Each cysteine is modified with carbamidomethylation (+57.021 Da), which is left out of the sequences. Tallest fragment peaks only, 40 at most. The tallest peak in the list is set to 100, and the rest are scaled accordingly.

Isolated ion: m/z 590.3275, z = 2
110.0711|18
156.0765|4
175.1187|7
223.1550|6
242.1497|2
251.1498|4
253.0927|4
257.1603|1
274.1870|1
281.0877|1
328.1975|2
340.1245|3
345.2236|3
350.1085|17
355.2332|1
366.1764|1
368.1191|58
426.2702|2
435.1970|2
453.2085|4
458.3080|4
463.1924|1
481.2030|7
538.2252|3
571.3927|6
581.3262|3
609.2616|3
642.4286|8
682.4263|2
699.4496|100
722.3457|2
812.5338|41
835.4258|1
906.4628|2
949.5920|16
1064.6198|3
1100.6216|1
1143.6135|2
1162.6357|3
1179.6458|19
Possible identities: {"DDHIGALLAVR": "99%"}
Error: -0.3 ppm
What each peak is:
| m/z | ion |
|---|---|
| 175.1187 | y1 |
| 274.1870 | y2 |
| 345.2236 | y3 |
| 458.3080 | y4 |
| 571.3927 | y5 |
| 642.4286 | y6 |
| 699.4496 | y7 |
| 812.5338 | y8 |
| 949.5920 | y9 |
| 1064.6198 | y10 |
| 368.1191 | b3 |
| 481.2030 | b4 |
| 538.2252 | b5 |
| 609.2616 | b6 |
| 722.3457 | b7 |
| 835.4258 | b8 |
| 906.4628 | b9 |
| 257.1603 | y2-17 |
| 328.1975 | y3-17 |
| 682.4263 | y7-17 |
| 350.1085 | b3-18 |
| 463.1924 | b4-18 |
| 340.1245 | a3 |
| 453.2085 | a4 |
| 581.3262 | p-18^2 |
| 1179.6458 | p |
| 223.1550 | int HI-28 |
| 242.1497 | int IGA |
| 251.1498 | int HI |
| 253.0927 | int DH |
| 355.2332 | int IGAL |
| 366.1764 | int DHI |
| 110.0711 | immonium H |

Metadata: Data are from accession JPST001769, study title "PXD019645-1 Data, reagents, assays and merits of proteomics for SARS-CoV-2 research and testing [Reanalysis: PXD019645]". Digestion was done with trypsin. Spectrometer: Orbitrap Fusion Lumos.